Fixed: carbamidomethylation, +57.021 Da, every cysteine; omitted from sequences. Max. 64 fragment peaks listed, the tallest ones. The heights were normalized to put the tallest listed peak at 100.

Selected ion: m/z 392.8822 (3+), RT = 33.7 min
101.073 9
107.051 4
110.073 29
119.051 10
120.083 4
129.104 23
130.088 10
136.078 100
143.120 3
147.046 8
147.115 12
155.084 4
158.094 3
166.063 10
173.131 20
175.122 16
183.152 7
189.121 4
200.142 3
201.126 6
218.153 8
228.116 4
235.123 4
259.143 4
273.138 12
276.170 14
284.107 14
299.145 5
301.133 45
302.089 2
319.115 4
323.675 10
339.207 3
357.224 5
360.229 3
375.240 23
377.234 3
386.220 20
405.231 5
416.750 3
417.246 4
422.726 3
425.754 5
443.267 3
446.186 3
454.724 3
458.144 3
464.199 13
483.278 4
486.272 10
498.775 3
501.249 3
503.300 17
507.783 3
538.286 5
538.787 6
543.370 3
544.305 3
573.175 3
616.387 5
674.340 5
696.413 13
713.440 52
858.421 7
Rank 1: YYHPLQVTR (confidence 99%)
Elemental formula: C55H81N15O14 | Intensity explained: 66% | Precursor neutral mass: 1175.625 Da | Order not shown by the fragments: none
Fragment matches: 175.122 [y(1)], 276.170 [y(2)], 375.240 [y(3)], 503.300 [y(4)], 616.387 [y(5)], 713.440 [y(6)], 357.224 [y(6)²⁺], 425.754 [y(7)²⁺], 464.199 [b(3)], 674.340 [b(5)], 158.094 [y(1)-NH3], 259.143 [y(2)-NH3], 486.272 [y(4)-NH3], 696.413 [y(6)-NH3], 416.750 [y(7)-H2O²⁺], 498.775 [y(8)-NH3²⁺], 446.186 [b(3)-H2O], 299.145 [a(2)], 173.131 [int(VT-CO)], 201.126 [int(VT)], 235.123 [int(HP)], 273.138 [int(YH-CO)], 301.133 [int(YH)], 339.207 [int(PLQ)], 101.073 [immonium Q], 110.073 [immonium H], 136.078 [immonium Y]

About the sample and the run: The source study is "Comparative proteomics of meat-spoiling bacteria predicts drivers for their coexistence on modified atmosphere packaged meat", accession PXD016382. The sample: material: bacterial cells; medium: meat simulation medium; time: exponential growth phase. Proteolytic enzyme: trypsin. How were the spectra acquired? On Q Exactive HF-X, using HCD.